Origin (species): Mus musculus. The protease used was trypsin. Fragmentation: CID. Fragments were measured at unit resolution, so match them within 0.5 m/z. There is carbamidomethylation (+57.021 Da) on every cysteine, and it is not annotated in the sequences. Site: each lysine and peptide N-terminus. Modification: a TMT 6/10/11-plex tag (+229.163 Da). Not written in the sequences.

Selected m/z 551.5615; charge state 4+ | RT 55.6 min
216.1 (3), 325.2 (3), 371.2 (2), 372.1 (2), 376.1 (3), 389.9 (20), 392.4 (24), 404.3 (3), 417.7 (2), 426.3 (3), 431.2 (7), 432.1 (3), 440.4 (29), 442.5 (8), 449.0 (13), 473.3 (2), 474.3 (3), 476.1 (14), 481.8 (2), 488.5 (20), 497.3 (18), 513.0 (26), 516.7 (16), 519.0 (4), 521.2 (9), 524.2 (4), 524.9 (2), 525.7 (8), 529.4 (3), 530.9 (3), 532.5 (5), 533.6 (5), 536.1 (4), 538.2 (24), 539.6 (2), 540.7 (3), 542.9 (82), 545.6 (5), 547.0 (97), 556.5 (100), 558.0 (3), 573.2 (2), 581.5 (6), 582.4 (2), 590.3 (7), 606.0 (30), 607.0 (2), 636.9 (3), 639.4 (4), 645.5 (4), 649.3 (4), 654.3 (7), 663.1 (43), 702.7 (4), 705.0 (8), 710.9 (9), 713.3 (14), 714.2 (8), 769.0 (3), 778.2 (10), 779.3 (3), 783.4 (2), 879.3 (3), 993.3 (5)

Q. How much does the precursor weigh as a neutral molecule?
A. Take the m/z, subtract 1.00728, multiply what remains by 4, and you get 2202.217 Da.

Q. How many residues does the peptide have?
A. The peptide is 15 residues long.

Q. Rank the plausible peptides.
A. YQQETNVSQLPGRPK (prob. 0.99)

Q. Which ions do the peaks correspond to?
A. 389.9 b4^2; 392.4 y5^2; 440.4 b5^2; 449.0 y6^2; 473.3 y2; 476.1 y11^3; 497.3 b6^2; 513.0 y7^2; 521.2 b2; 538.2 b7-H2O^2 or b7-NH3^2; 547.0 b7^2; 556.5 y8^2; 590.3 b8^2; 606.0 y9^2; 649.3 b3; 663.1 y10^2; 710.9 b10^2; 713.3 y11^2; 778.2 y12^2 or b4; 783.4 y5

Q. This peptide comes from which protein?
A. Protein TANC2 (Tanc2, A2A690), residues 1568 to 1582.

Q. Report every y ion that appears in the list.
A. y2, y5, y6, y7, y8, y9, y10 and y11.

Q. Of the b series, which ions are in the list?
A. b2, b3, b4, b5, b6, b7, b8 and b10.